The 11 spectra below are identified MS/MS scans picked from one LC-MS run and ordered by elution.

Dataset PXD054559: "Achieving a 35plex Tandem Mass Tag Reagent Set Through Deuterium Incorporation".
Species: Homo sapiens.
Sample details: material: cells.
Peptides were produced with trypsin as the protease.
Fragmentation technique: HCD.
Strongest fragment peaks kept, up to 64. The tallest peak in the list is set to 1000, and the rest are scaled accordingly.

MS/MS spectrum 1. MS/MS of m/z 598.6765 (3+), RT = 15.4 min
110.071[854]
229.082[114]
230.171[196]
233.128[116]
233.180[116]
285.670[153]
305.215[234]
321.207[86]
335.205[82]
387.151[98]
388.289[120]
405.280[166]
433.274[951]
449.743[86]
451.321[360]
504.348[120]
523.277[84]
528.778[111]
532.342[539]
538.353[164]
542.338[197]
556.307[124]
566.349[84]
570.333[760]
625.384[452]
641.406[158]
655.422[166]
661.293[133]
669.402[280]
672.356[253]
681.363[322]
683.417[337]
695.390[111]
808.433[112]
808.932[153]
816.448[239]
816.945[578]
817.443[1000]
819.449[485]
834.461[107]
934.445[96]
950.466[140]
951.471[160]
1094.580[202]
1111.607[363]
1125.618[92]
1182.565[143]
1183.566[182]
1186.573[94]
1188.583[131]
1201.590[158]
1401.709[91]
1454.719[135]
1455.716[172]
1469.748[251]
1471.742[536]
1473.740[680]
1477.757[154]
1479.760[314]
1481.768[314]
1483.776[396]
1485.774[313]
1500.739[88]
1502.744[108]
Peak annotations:
- 110.071: immonium H
- 285.670: b2 2+
- 305.215: intact tag
- 405.280: a1
- 433.274: b1
- 451.321: y1
- 542.338: a2
- 556.307: y6 2+
- 566.349: y2
- 570.333: b2
- 655.422: a3
- 661.293: int. PYRED
- 672.356: b8 2+
- 683.417: b3
- 695.390: y3
- 834.461: y4-NH3
- 1094.580: y6-NH3
- 1111.607: y6
Leading candidate: [TMTpro]-QHIPYREDK[TMTpro] (99%)
Intensity explained: 34%
Cleavages seen: 6 of 8
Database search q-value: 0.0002
Neutral mass: 1793.008 Da

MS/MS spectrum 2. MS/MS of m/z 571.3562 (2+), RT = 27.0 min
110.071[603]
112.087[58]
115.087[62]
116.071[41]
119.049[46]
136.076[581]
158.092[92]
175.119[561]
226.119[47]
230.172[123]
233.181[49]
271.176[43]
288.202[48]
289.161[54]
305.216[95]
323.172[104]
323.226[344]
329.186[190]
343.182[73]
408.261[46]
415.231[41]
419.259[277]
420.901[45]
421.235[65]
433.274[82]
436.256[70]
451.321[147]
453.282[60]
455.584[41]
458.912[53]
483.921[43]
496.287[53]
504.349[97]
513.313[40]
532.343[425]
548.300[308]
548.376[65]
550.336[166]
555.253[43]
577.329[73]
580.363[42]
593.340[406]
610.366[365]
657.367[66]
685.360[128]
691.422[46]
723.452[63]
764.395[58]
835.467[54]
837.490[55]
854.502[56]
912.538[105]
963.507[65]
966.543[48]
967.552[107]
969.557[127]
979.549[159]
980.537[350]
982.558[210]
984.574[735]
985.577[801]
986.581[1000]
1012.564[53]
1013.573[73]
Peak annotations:
- 112.087: immonium R-NH3
- 158.092: y1-NH3
- 175.119: y1
- 271.176: y2-NH3
- 288.202: y2
- 305.216: intact tag
- 323.172: int. PPQ
- 419.259: b1
- 436.256: int. IPPQ
- 496.287: y4-NH3
- 504.349: a2
- 513.313: y4
- 532.343: b2
- 593.340: y5-NH3
- 610.366: y5
- 723.452: y6
- 837.490: b5-NH3
- 854.502: b5
Leading candidate: [TMTpro]-NIPPQLR (98%)
Intensity explained: 27%
Cleavages seen: 5 of 6
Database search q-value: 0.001
Protein's organism: Homo sapiens
Neutral mass: 1140.698 Da

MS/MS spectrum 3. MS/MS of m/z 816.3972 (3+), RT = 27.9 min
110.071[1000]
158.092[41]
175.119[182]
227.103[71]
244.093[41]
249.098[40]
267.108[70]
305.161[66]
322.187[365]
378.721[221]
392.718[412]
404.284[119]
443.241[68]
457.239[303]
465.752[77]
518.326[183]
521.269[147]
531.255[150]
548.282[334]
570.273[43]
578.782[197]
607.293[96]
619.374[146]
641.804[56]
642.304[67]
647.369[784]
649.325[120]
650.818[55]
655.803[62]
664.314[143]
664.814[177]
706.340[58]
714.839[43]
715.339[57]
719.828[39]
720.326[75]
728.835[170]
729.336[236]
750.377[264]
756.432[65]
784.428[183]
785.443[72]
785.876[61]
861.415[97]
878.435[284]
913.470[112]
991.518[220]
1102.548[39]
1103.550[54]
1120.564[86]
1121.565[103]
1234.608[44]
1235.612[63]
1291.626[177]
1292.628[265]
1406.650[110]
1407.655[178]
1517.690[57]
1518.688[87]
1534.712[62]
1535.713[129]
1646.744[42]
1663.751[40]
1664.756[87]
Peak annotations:
- 110.071: immonium H
- 158.092: y1-NH3
- 175.119: y1
- 227.103: int. PE
- 244.093: int. NE
- 249.098: int. EH-H2O
- 267.108: int. EH
- 305.161: y2-NH3
- 322.187: y2
- 392.718: b4 2+
- 404.284: b1
- 457.239: b5 2+
- 518.326: b2
- 521.269: b6 2+
- 531.255: y4-NH3
- 548.282: y4
- 570.273: b7-NH3 2+
- 578.782: b7 2+
- 607.293: b8 2+
- 619.374: a3
- 647.369: b3
- 649.325: y5
- 655.803: b9-NH3 2+
- 664.314: b9 2+
- 664.814: b9 2+ isotope
- 719.828: b10-H2O 2+
- 720.326: b10-NH3 2+
- 728.835: b10 2+
- 729.336: b10 2+ isotope
- 750.377: y6
- 756.432: a4
- 784.428: b4
- 861.415: y7-NH3
- 878.435: y7
- 913.470: b5
- 991.518: y8
- 1102.548: y9-H2O
- 1120.564: y9
- 1121.565: y9 isotope
- 1234.608: y10
- 1235.612: y10 isotope
- 1291.626: y11
- 1292.628: y11 isotope
- 1406.650: y12
- 1407.655: y12 isotope
- 1517.690: y13-NH3
- 1518.688: y13-NH3 isotope
- 1534.712: y13
- 1663.751: y14
Leading candidate: [TMTpro]-VNEHEQDGNELQTTPEFR (99%)
Intensity explained: 88%
Cleavages seen: 16 of 17
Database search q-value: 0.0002
Protein's organism: Homo sapiens
Neutral mass: 2446.170 Da

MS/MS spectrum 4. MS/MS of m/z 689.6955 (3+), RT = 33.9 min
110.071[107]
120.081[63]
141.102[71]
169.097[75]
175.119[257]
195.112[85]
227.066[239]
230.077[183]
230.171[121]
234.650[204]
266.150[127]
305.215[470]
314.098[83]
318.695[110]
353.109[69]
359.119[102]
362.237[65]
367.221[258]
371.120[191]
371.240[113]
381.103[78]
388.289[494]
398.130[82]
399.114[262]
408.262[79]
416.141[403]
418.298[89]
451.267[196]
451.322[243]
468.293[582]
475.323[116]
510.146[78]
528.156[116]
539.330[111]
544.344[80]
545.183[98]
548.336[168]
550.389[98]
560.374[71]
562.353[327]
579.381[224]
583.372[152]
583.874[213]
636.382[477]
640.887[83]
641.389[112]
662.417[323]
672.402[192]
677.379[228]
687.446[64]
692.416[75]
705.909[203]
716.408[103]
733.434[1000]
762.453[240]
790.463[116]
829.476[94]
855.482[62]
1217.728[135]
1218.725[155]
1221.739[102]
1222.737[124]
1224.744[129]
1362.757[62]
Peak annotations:
- 141.102: int. PA-CO
- 169.097: int. PA
- 175.119: y1
- 195.112: int. PP
- 227.066: b2-H2O
- 230.077: int. DN
- 234.650: y4 2+
- 266.150: int. PPA
- 305.215: intact tag
- 318.695: y6 2+
- 359.119: b3
- 367.221: y7 2+
- 371.240: y3
- 398.130: b4-H2O
- 399.114: b4-NH3
- 416.141: b4
- 451.267: y4-NH3
- 468.293: y4
- 528.156: b5-NH3
- 539.330: y5
- 545.183: b5
- 548.336: int. DK[TMTpro]
- 583.372: y8 2+
- 583.874: y8 2+ isotope
- 636.382: y6
- 640.887: y9 2+
- 641.389: y9 2+ isotope
- 677.379: int. EDK[TMTpro]
- 716.408: y7-NH3
- 733.434: y7
- 790.463: int. LEDK[TMTpro]
Leading candidate: [Acetyl]-SDNGELEDK[TMTpro]PPAPPVR (99%)
Intensity explained: 59%
Cleavages seen: 11 of 15
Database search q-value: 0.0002
Protein's organism: Homo sapiens
Neutral mass: 2066.065 Da

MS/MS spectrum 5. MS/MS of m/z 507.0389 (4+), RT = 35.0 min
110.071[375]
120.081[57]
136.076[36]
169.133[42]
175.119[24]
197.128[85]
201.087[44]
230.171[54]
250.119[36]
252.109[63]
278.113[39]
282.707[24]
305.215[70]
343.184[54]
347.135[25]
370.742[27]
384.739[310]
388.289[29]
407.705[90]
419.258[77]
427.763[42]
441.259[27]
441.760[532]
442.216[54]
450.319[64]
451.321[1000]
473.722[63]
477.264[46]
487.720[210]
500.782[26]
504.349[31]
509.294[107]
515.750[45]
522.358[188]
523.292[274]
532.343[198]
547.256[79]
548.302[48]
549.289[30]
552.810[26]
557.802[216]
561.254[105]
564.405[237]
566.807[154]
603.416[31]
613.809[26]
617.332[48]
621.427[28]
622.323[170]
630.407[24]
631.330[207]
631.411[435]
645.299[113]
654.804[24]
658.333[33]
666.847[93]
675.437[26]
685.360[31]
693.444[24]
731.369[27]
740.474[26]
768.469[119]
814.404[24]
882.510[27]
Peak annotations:
- 110.071: immonium H
- 136.076: immonium Y
- 201.087: int. EA
- 250.119: int. NY-CO
- 252.109: int. HN
- 278.113: int. NY
- 282.707: y2 2+
- 305.215: intact tag
- 384.739: b4 2+
- 419.258: b1
- 441.760: b5 2+
- 451.321: y1
- 504.349: a2
- 523.292: b6 2+
- 532.343: b2
- 557.802: b7-H2O 2+
- 564.405: y2
- 566.807: b7 2+
- 603.416: a3
- 622.323: b8-H2O 2+
- 631.330: b8 2+
- 631.411: b3
- 658.333: b9-NH3 2+
- 666.847: b9 2+
- 675.437: y3-H2O
- 693.444: y3
- 731.369: b10 2+
- 740.474: a4
- 768.469: b4
- 882.510: b5
Leading candidate: [TMTpro]-NIVHNYSEAEIK[TMTpro] (99%)
Intensity explained: 71%
Cleavages seen: 11 of 11
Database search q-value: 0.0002
Neutral mass: 2024.126 Da

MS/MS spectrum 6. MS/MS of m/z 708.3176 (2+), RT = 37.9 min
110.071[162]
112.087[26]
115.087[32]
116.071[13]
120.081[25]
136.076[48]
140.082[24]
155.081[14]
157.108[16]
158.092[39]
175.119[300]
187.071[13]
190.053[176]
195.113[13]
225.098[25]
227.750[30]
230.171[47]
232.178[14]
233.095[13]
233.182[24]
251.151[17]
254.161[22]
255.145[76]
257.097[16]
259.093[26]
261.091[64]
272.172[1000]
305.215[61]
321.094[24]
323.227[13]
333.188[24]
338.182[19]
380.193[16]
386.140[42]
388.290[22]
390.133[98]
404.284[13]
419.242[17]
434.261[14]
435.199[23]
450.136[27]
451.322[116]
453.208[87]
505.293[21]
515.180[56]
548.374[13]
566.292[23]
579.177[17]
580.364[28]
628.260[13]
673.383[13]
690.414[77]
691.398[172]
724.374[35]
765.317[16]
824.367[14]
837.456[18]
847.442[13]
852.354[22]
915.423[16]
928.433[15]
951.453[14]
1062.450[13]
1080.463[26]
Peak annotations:
- 110.071: immonium H
- 112.087: immonium R-NH3
- 157.108: y1-H2O
- 158.092: y1-NH3
- 175.119: y1
- 190.053: b1
- 225.098: int. HS
- 233.095: int. ME-CO
- 251.151: int. LH
- 254.161: y2-H2O
- 255.145: y2-NH3
- 257.097: b2-CH4SO
- 259.093: int. EE
- 261.091: int. ME
- 272.172: y2
- 321.094: b2
- 338.182: int. LHS
- 380.193: int. ELH
- 386.140: b3-CH4SO
- 390.133: int. MEE
- 450.136: b3
- 453.208: int. HSLD
- 515.180: b4-CH4SO
- 579.177: b4
- 628.260: b5-CH4SO
- 724.374: y6
- 837.456: y7
- 852.354: b7-CH4SO
- 1080.463: b9-CH4SO
Leading candidate: [Acetyl]-M[Oxidation]MEELHSLDPR (95%)
Intensity explained: 70%
Cleavages seen: 7 of 10
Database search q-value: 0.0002
Protein's organism: Homo sapiens
Neutral mass: 1414.621 Da

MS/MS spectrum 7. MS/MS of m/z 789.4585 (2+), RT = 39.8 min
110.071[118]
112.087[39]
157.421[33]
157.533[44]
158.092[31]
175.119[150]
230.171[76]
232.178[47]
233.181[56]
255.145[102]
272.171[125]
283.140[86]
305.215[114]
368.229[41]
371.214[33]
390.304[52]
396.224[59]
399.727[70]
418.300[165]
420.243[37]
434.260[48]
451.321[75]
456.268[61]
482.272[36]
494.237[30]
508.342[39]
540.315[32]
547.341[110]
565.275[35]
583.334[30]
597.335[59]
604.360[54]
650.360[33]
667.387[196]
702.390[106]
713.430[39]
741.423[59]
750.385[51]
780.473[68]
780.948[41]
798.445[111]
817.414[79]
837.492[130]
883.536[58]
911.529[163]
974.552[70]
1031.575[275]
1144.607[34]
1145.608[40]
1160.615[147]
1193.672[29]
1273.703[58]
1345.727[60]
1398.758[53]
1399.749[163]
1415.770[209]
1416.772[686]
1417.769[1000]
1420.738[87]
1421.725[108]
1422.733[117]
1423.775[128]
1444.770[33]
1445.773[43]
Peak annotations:
- 110.071: immonium H
- 112.087: immonium R-NH3
- 158.092: y1-NH3
- 175.119: y1
- 255.145: y2-NH3
- 272.171: y2
- 283.140: int. PAN
- 305.215: intact tag
- 368.229: y3-NH3
- 390.304: a1
- 396.224: int. LPAN
- 418.300: b1
- 456.268: b6 2+
- 482.272: y4-NH3
- 540.315: b8 2+
- 547.341: b2
- 597.335: b9 2+
- 604.360: b3
- 650.360: y6-NH3
- 667.387: y6
- 702.390: b11 2+
- 713.430: a4
- 741.423: b4
- 780.473: y7
- 780.948: p-NH3 2+
- 798.445: b5
- 837.492: y8
- 883.536: a6
- 911.529: b6
- 974.552: y9
- 1031.575: y10
- 1160.615: y11
- 1193.672: b9
Leading candidate: [TMTpro]-LEGHGLPANLPR (99%)
Intensity explained: 45%
Cleavages seen: 10 of 11
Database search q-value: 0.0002
Protein's organism: Homo sapiens
Neutral mass: 1576.902 Da

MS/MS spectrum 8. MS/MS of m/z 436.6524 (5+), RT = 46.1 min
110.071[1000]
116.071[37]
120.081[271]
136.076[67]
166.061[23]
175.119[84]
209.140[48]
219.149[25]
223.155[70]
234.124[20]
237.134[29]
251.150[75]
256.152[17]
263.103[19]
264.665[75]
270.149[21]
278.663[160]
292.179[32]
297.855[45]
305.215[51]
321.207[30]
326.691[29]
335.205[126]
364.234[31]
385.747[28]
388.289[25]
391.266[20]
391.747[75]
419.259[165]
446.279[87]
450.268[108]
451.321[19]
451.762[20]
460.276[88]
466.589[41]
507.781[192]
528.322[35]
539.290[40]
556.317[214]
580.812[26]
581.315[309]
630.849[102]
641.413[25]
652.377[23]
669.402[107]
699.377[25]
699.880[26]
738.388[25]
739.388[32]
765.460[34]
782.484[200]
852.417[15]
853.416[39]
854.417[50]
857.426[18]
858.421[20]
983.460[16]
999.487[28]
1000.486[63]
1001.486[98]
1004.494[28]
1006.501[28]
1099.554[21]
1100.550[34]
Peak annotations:
- 110.071: immonium H
- 120.081: immonium F
- 136.076: immonium Y
- 175.119: y1
- 209.140: int. HV-CO
- 223.155: int. HL-CO
- 237.134: int. HV
- 251.150: int. HL
- 263.103: int. FD
- 270.149: b2-NH3 2+
- 278.663: b2 2+
- 305.215: intact tag
- 326.691: b3-NH3 2+
- 335.205: b3 2+
- 364.234: int. HLL
- 385.747: y3 2+
- 391.266: a1
- 391.747: b4 2+
- 419.259: b1
- 450.268: y4 2+
- 451.762: b5-NH3 2+
- 460.276: b5 2+
- 466.589: y8 3+
- 507.781: y5 2+
- 528.322: a2
- 539.290: b2-NH3
- 556.317: b2
- 581.315: y6 2+
- 630.849: y7 2+
- 641.413: a3
- 652.377: b3-NH3
- 669.402: b3
- 699.377: y8 2+
- 699.880: y8 2+ isotope
- 765.460: b4-NH3
- 782.484: b4
Leading candidate: [TMTpro]-NHLLHVFDEYK[TMTpro]R (99%)
Intensity explained: 80%
Cleavages seen: 10 of 11
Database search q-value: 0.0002
Protein's organism: Homo sapiens
Neutral mass: 2178.226 Da

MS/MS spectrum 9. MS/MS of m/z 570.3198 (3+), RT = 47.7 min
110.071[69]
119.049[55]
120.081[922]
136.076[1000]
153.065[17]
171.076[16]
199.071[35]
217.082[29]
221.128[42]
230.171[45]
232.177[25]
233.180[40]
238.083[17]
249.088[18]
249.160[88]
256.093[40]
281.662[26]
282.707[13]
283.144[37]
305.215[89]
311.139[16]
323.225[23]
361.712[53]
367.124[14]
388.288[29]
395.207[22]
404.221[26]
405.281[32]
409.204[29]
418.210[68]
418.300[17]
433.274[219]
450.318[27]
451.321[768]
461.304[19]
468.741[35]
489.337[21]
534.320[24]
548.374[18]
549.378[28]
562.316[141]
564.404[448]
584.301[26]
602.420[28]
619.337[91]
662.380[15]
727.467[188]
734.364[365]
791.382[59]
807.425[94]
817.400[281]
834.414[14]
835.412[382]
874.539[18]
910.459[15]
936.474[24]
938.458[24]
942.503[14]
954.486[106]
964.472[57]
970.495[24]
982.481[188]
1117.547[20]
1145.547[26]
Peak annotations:
- 120.081: immonium F
- 136.076: immonium Y
- 199.071: int. DT-H2O
- 217.082: int. DT
- 282.707: y2 2+
- 283.144: int. FY-CO
- 305.215: intact tag
- 311.139: int. FY
- 405.281: a1
- 433.274: b1
- 451.321: y1
- 534.320: a2
- 562.316: b2
- 564.404: y2
- 619.337: b3
- 727.467: y3
- 734.364: b4
- 817.400: b5-H2O
- 835.412: b5
- 874.539: y4
- 954.486: a6
- 964.472: b6-H2O
- 982.481: b6
- 1117.547: a7
- 1145.547: b7
Leading candidate: [TMTpro]-QEGDTFYIK[TMTpro] (99%)
Intensity explained: 81%
Cleavages seen: 8 of 8
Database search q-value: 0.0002
Protein's organism: Homo sapiens
Neutral mass: 1707.938 Da

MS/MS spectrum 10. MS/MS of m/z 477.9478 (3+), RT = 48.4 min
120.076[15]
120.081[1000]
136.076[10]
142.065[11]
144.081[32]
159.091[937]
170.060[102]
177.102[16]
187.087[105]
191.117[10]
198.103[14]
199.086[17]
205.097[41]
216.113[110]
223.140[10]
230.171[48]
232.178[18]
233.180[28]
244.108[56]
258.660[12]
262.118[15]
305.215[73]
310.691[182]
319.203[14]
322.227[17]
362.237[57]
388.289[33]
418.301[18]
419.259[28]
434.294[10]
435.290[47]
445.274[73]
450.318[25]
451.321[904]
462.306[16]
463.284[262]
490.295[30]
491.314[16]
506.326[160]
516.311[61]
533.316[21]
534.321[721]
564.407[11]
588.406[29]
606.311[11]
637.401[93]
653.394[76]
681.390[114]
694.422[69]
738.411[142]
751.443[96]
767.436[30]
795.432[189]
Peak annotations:
- 120.081: immonium F
- 159.091: immonium W
- 177.102: int. FG-CO
- 205.097: int. FG
- 216.113: int. GW-CO
- 244.108: int. GW
- 262.118: int. FGG
- 305.215: intact tag
- 310.691: y2-NH3 2+
- 319.203: y2 2+
- 362.237: b1
- 434.294: y1-NH3
- 435.290: a2
- 445.274: b2-H2O
- 451.321: y1
- 463.284: b2
- 506.326: a3
- 516.311: b3-H2O
- 534.321: b3
- 637.401: y2
- 653.394: a4
- 681.390: b4
- 694.422: y3
- 738.411: b5
- 751.443: y4
- 767.436: a6
- 795.432: b6
Leading candidate: [TMTpro]-GTAFGGWK[TMTpro] (99%)
Intensity explained: 89%
Cleavages seen: 7 of 7
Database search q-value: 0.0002
Protein's organism: Homo sapiens
Neutral mass: 1430.822 Da

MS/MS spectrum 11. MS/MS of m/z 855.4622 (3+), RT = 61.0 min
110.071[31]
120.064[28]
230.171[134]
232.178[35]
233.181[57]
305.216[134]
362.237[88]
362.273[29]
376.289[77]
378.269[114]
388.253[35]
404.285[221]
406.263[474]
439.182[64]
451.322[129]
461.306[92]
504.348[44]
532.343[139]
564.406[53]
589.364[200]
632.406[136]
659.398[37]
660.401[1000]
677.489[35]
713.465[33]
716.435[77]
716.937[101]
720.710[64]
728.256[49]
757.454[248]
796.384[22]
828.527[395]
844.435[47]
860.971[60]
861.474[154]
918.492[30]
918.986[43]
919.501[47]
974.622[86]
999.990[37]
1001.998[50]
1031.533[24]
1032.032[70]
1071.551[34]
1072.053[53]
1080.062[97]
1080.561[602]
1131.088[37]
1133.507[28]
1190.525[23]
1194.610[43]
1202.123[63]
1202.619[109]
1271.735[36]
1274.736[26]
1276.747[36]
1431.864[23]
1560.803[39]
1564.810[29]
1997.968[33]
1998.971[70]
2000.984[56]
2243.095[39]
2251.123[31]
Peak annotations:
- 305.216: intact tag
- 378.269: a1
- 406.263: b1
- 439.182: int. PPED
- 451.322: y1
- 564.406: y2
- 677.489: y3
- 716.435: y10 2+
- 716.937: y10 2+ isotope
- 728.256: int. PPEDC[Carbamidomethyl]E
- 844.435: b5
- 860.971: y12 2+
- 918.492: y13 2+
- 918.986: y13 2+ isotope
- 974.622: y6
- 1031.533: y15 2+
- 1071.551: y16-NH3 2+
- 1072.053: y16-NH3 2+ isotope
- 1080.062: y16 2+
- 1133.507: b7
- 1190.525: b8
- 1431.864: y10
- 2000.984: b15
Leading candidate: [TMTpro]-TPPEDC[Carbamidomethyl]EGPFRPAEILK[TMTpro] (99%)
Intensity explained: 28%
Cleavages seen: 10 of 16
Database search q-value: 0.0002
Protein's organism: Homo sapiens
Neutral mass: 2563.365 Da